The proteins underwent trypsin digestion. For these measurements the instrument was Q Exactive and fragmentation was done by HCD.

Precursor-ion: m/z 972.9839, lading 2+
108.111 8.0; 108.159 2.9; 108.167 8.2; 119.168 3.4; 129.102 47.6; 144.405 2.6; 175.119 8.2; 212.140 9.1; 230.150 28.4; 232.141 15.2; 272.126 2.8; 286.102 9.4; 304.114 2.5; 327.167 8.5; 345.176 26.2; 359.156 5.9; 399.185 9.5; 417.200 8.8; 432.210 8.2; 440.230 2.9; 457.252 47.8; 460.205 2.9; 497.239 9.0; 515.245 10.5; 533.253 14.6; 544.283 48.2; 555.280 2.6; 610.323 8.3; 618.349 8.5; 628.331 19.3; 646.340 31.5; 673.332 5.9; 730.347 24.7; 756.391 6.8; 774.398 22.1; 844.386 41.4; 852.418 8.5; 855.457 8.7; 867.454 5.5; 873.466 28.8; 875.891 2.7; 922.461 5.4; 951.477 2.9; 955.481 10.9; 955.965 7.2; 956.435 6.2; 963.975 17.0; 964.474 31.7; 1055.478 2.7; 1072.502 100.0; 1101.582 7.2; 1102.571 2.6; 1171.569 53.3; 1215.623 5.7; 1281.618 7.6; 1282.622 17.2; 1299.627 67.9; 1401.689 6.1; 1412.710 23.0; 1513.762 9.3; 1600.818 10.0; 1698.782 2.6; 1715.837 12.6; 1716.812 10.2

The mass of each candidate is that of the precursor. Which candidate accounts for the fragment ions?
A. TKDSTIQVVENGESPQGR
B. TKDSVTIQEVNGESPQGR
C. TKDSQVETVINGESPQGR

The answer is A.

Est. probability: 99%
What each peak is:
y1 +R	175.119
y2 +G	232.141
y4 +PQ	457.252
y5 +S	544.283
y6 +E	673.332
y7 +G	730.347
y8 +N	844.386
y10 +VE	1072.502
y11 +V	1171.569
y12 +Q	1299.627
y13 +I	1412.710
y14 +T	1513.762
y17(2+) +KDS	922.461
b2 +TK	230.150
b3 +D	345.176
b4 +S	432.210
b5 +T	533.253
b6 +I	646.340
b7 +Q	774.398
b8 +V	873.466
b10 +VE	1101.582
b11 +N	1215.623
b13 +GE	1401.689
y4-17	440.230
y10-17	1055.478
y12-18	1281.618
y16-17	1698.782
b2-18	212.140
b3-18	327.167
b5-18	515.245
b6-18	628.331
b7-18	756.391
b8-18	855.457
a6	618.349
prec-18(2+)	963.975
prec-17(2+)	964.474
internal DST-18	286.102
internal DST	304.114
internal DSTI	417.200